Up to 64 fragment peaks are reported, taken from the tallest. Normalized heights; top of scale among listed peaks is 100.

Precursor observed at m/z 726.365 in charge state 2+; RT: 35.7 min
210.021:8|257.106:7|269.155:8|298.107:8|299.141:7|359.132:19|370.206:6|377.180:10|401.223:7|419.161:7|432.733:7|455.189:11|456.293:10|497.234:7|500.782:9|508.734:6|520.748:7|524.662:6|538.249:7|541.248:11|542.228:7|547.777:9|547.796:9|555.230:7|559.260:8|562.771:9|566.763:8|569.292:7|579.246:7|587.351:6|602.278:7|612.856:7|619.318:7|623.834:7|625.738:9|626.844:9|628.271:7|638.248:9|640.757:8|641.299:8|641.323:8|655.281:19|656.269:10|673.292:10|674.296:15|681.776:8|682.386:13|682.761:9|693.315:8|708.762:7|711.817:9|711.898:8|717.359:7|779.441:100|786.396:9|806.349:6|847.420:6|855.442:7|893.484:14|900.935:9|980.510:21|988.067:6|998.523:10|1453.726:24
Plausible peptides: {"WGDLSNPPEPLAR": "99%"}
PTMs: none
Formula: C65H98N18O20
Calculated mass: 1450.7205 Da
Matched intensity: 34%
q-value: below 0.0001
Species: Caulobacter vibrioides
Marked peaks:
m/z 456.293: y4
m/z 682.386: y6
m/z 779.441: y7
m/z 893.484: y8
m/z 980.510: y9
m/z 359.132: b3
m/z 673.292: b6
m/z 655.281: b6-H2O
m/z 656.269: b6-NH3
m/z 717.359: prec-H2O++

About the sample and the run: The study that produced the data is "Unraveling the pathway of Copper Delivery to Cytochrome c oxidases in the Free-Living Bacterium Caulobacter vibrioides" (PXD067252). The sample analysed here came from Caulobacter vibrioides NA1000. The sample: strain: NA1000; material: whole cells. The proteins were cleaved with trypsin. The mass spectrometer was timsTOF Pro.